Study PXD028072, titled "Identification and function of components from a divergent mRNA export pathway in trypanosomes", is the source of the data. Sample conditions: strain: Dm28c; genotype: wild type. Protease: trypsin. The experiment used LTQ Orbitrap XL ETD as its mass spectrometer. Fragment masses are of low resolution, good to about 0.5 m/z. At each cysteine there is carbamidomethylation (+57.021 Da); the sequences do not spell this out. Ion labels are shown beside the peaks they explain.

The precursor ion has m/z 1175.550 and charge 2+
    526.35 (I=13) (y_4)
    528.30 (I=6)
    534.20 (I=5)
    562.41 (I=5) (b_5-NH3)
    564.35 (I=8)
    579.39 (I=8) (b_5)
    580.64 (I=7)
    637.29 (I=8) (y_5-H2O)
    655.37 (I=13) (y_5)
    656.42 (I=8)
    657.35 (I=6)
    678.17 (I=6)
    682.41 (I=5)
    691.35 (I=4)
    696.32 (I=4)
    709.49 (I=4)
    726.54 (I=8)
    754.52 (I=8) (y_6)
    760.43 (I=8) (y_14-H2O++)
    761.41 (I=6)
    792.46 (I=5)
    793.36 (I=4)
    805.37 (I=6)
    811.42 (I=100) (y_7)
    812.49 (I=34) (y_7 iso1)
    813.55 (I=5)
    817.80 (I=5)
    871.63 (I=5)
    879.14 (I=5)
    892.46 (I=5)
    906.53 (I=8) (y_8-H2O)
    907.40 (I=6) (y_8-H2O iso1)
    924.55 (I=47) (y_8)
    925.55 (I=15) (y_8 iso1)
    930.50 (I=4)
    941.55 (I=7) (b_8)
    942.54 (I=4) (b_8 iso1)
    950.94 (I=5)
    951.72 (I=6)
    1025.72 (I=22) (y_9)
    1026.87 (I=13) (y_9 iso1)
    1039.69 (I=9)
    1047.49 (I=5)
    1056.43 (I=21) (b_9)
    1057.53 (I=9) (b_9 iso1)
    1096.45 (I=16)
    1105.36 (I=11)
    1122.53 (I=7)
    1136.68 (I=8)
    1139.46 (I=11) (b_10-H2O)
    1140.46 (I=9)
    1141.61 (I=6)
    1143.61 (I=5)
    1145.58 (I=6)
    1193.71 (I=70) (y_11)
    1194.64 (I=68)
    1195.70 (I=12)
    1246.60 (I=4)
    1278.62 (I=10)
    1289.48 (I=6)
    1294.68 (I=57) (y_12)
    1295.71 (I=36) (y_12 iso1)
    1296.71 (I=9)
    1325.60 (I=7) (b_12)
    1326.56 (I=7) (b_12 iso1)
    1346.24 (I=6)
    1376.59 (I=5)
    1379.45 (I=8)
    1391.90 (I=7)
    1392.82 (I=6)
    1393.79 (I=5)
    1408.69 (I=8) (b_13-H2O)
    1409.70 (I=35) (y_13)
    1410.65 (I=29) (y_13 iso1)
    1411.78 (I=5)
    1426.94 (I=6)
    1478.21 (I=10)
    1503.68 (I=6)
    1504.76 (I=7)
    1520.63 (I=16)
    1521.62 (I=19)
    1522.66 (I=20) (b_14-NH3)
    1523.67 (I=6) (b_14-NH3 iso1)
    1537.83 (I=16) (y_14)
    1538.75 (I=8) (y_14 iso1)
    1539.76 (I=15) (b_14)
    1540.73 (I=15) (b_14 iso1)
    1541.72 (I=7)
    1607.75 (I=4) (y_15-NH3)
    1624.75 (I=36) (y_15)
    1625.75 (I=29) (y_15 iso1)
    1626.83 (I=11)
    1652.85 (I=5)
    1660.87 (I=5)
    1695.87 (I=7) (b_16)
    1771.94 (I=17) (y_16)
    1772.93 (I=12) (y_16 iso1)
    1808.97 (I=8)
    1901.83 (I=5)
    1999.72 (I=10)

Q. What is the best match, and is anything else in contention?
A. {"YTANEFSQDTPATIGVEFMTK": "very strong, 99%"}

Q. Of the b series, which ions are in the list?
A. b5, b8, b9, b12, b14 and b16.

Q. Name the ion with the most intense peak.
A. For m/z 811.42, the assignment is y_7: the last 7 residues (GVEFMTK), charge 1+.

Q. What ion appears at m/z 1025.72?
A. m/z: 1025.72 | Ion: y_9 | Description: the last 9 residues (TIGVEFMTK), charge 1+

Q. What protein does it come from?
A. Small GTP-binding protein Rab11 (TCDM_03285, V5BJM4), residues 71 to 91.